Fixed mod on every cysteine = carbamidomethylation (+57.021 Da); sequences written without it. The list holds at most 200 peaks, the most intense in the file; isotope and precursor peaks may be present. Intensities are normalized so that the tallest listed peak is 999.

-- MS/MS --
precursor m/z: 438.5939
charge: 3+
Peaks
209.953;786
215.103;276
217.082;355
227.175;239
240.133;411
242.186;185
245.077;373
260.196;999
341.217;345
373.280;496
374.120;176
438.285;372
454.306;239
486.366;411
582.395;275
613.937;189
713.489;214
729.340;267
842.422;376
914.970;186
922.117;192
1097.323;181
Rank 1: VDEEKNLLLIK (prob. 99%)
Formula: C59H104N14O19
Theoretical neutral mass: 1312.7602 Da
Error: -0.3 ppm
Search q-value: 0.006
Order taken from the database: V1-D2, E3-K5, N6-L7, I10-K11
Peak identities:
b2 215.10
y2-H2O 242.19
y2 260.20
NLL internal 341.22
y3 373.28
DEE internal 374.12
y4 486.37
y6 713.49

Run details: The study's record names Synechococcus sp. and Picosynechococcus sp. PCC 7002. Recorded for this sample: strain: PCC 7002; material: cells; medium: A+ medium, 37 °C, continuous light; treatment: biotin-phenol 2.5 mM 30 min then H2O2 10 mM 1 min (APEX2 labelling); extract: streptavidin enrichment of biotinylated proteins, on-bead trypsin digest. The proteins were cleaved with trypsin. Acquisition instrument: Q Exactive HF-X. Multiply charged fragments may be listed at their singly charged m/z, since the data were charge-deconvoluted.